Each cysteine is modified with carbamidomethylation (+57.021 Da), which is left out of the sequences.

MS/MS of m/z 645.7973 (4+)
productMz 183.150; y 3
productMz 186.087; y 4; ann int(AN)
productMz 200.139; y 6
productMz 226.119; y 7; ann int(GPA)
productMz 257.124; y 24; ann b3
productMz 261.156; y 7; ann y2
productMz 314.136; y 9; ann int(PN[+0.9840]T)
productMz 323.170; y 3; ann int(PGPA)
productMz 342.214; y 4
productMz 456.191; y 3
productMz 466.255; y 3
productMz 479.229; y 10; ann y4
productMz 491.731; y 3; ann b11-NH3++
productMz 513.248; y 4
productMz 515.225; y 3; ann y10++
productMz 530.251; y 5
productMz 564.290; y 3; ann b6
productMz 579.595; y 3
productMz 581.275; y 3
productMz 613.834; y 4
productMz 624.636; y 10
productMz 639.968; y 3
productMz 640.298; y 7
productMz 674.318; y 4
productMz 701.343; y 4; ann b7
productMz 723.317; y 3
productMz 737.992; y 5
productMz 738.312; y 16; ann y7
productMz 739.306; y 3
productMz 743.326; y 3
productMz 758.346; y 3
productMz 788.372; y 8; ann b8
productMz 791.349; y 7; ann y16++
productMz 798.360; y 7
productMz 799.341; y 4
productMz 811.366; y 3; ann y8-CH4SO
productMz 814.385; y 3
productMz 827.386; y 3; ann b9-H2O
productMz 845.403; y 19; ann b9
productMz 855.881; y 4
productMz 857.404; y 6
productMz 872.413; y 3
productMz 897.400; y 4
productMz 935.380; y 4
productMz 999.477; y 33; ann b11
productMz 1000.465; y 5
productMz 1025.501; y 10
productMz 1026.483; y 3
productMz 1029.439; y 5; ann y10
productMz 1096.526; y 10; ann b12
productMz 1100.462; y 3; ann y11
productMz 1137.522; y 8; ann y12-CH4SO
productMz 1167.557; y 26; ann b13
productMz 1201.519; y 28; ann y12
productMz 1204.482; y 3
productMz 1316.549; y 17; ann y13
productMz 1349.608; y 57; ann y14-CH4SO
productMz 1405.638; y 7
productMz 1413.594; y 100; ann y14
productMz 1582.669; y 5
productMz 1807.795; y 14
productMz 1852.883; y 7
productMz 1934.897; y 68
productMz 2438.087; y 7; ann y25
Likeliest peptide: AANLGHHSGPGPAPN[+0.9840]TAGPHGSDM[+15.9949]ANK
Confidence: 98%
Alternative assignments: none in contention
Elemental formula: C106H162N36O38S
Explained intensity: 65%
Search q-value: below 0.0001
Protein: Uncharacterized protein (SMACR_08340, A0A8S8ZIX7)
Residues: 321-347
Organism: Sordaria macrospora
Order not shown by the fragments: L4-H6, P10-G11, G18-H20, G21-D23, M24-A25, N26-K27

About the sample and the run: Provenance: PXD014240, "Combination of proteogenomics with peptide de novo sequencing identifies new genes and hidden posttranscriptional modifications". The material is from Sordaria macrospora. Sample conditions: strain: R19027 (wild type); genotype: wild type; genome: PRJNA391581; material: mycelium; time: 7 days; medium: BMM liquid medium; method: trypsin digestion, pH 8. Proteolytic enzyme: trypsin.